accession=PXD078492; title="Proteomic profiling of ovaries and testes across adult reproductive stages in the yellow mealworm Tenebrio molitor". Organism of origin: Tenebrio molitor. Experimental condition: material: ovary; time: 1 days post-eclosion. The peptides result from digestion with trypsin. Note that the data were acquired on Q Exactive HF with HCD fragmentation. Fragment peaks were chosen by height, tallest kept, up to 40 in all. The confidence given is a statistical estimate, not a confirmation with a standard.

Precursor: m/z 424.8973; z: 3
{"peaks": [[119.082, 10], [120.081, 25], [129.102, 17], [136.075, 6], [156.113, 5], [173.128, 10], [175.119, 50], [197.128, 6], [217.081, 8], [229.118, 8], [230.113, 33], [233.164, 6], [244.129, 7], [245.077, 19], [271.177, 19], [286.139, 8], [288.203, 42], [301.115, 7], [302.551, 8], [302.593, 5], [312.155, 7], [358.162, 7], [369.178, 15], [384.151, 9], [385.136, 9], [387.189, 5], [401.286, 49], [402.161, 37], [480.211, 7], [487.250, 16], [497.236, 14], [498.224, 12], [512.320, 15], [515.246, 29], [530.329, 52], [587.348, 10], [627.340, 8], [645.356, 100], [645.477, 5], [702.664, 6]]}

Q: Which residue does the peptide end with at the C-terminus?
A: The residue is arginine (R).

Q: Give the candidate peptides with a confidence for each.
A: TQGDILDEILR - 0.99

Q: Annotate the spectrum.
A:
175.119  y1
217.081  int(DE-CO)
229.118  int(DI)
230.113  b2
245.077  int(DE)
271.177  y2-NH3
286.139  int(GDI)
288.203  y2
301.115  int(QGD)
358.162  int(LDE)
384.151  b4-H2O
385.136  b4-NH3
401.286  y3
402.161  b4
487.250  a5
497.236  b5-H2O
512.320  y4-H2O
515.246  b5
530.329  y4
627.340  y5-H2O
645.356  y5

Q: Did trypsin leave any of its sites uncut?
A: No.

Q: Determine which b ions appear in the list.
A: b2, b4 and b5.

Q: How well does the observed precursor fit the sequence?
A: Since the calculated m/z is 424.8980, the error works out to -1.6 ppm.